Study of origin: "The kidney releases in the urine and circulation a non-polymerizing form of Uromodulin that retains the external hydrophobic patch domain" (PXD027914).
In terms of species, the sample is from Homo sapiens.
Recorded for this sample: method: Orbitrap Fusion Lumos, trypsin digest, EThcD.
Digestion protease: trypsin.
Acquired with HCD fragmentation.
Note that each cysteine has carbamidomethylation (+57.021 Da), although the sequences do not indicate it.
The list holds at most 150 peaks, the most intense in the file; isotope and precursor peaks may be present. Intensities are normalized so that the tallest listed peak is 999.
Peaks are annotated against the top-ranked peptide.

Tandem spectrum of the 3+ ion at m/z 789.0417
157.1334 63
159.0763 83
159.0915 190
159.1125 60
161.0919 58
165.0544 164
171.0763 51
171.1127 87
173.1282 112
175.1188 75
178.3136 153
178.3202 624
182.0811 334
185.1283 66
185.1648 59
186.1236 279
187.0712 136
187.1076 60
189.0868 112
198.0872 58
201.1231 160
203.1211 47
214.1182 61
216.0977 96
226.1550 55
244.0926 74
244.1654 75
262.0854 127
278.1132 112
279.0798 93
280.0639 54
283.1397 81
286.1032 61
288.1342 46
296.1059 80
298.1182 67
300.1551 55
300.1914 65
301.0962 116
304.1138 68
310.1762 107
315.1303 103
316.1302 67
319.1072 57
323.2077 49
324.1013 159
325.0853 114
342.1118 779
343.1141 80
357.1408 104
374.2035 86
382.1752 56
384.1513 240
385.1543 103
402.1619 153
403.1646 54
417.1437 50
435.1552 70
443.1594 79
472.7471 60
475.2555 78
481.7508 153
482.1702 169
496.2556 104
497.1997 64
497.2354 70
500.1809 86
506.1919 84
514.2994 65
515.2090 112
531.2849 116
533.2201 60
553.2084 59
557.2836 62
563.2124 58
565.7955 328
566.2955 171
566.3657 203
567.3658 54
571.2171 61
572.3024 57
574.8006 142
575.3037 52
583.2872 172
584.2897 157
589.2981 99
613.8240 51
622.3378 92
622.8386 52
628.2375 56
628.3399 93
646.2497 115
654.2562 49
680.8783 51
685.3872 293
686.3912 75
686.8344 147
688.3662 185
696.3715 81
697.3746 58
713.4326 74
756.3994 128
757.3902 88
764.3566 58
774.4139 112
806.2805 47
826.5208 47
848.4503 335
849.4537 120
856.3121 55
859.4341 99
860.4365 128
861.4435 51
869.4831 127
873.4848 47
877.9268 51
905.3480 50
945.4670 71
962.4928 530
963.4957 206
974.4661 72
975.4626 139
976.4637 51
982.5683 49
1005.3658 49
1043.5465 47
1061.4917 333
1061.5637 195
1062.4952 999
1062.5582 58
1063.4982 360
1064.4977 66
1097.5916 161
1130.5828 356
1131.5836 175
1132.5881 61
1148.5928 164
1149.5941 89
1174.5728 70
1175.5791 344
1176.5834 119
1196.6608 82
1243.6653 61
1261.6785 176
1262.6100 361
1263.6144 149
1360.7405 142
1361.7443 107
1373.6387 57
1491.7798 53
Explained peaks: y1 (182.0811); y2 (342.1118); y3 (443.1594); y4 (500.1809); y5 (571.2171); y9 (1005.3658); b2 (189.0868); b4 (374.2035); b6 (572.3024); b7 (685.3872); b8 (848.4503); b9 (962.4928); b9++ (481.7508); b10 (1061.5637); b10++ (531.2849); b11 (1148.5928); b11++ (574.8006); b12 (1261.6785); b13 (1360.7405); b13++ (680.8783); b14 (1491.7798); y2-H2O (324.1013); y4-H2O (482.1702); y5-H2O (553.2084); y6-H2O (654.2562); y8-H2O (856.3121); b2-H2O (171.0763); b9-NH3 (945.4670); b9-H2O++ (472.7471); b10-H2O (1043.5465); b11-H2O (1130.5828); b11-H2O++ (565.7955); b12-H2O (1243.6653); b12-H2O++ (622.3378); a2 (161.0919); internal SDT-H2O (286.1032); internal VSL (300.1914); internal GTC-H2O (301.0962); internal SDT (304.1138); internal GTC (319.1072); internal MSDT (435.1552); internal PTLY (475.2555); internal PTLYN (589.2981); internal PTLYNV (688.3662); y2 isotope (343.1141); b11-H2O++ isotope (566.2955); b11++ isotope (575.3037); b12-H2O++ isotope (622.8386); b7 isotope (686.3912); b8 isotope (849.4537); b9 isotope (963.4957); b10 isotope (1062.5582); b11-H2O isotope (1131.5836); b11-H2O 2nd isotope (1132.5881); b11 isotope (1149.5941); b13 isotope (1361.7443)
Proposed sequence: STGKPTLYNVSLVMSDTAGTCY, 99%
PTMs: only the fixed ones; Chemical formula: C101H161N25O36S2; Monoisotopic mass: 2364.0977 Da; Precursor error: +2.3 ppm; Matched intensity: 41%; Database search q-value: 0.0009; Precursor neutral mass: 2364.103 Da; Order taken from the database: S1-T2, G3-K4, P5-T6, S15-T17